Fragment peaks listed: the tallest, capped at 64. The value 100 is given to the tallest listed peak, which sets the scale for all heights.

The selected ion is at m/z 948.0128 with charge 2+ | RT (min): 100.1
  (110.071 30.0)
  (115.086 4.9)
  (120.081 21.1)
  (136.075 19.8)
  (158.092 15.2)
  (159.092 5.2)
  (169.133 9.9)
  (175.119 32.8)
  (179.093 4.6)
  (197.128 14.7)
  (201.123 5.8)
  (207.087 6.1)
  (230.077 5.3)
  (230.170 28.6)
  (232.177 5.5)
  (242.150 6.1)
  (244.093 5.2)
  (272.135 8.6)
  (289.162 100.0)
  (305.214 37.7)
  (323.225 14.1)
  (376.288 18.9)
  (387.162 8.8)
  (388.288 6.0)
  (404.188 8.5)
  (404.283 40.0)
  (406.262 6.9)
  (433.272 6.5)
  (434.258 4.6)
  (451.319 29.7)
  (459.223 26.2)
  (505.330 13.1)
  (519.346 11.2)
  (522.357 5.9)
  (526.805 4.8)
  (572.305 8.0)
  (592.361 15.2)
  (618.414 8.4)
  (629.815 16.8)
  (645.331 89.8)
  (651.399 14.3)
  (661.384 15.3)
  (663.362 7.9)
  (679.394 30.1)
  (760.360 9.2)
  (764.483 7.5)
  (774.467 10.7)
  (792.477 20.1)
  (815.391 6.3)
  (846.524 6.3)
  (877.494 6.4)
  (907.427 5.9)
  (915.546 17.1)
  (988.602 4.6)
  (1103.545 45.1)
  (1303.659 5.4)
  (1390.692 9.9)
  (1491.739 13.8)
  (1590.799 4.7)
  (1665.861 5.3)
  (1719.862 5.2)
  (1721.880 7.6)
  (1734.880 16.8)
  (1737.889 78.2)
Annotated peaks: 175.119 (y1), 289.162 (y3), 404.188 (y4), 645.331 (y6), 760.360 (y7), 907.427 (y8), 1103.545 (y10), 1303.659 (y12), 1390.692 (y13), 1491.739 (y14), 404.283 (b1), 505.330 (b2), 592.361 (b3), 679.394 (b4), 792.477 (b5), 988.602 (b7), 158.092 (y1-NH3), 272.135 (y3-NH3), 387.162 (y4-NH3), 661.384 (b4-H2O), 774.467 (b5-H2O), 376.288 (a1), 651.399 (a4), 764.483 (a5), 169.133 (internal PV-CO), 197.128 (internal PV), 201.123 (internal SI), 230.077 (internal DGG), 242.150 (internal LQ), 244.093 (internal QD), 459.223 (internal PVFD), 572.305 (internal PVFDL), 120.081 (immonium F), 305.214 (cleaved tag)
Matches:
- [+304.2071]-VTSSIPVFDLQDGGR 0.99
Molecular formula: C77[13C]7H136N20[15N]2O27
Intensity explained: 64%
Cleavages seen: 11 of 14
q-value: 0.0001
Source protein: Pogo transposable element with ZNF domain (Pogz, Q8BZH4)
Protein's organism: Mus musculus
Order not fixed by the main ion series: P6-V7, L10-Q11

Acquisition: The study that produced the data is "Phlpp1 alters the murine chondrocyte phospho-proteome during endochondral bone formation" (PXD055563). Organism: Mus musculus. Sample conditions: material: chondrocytes; extract: total protein (unenriched); fraction: 07. Proteins were cut into peptides with trypsin. MS used: Orbitrap Fusion Lumos.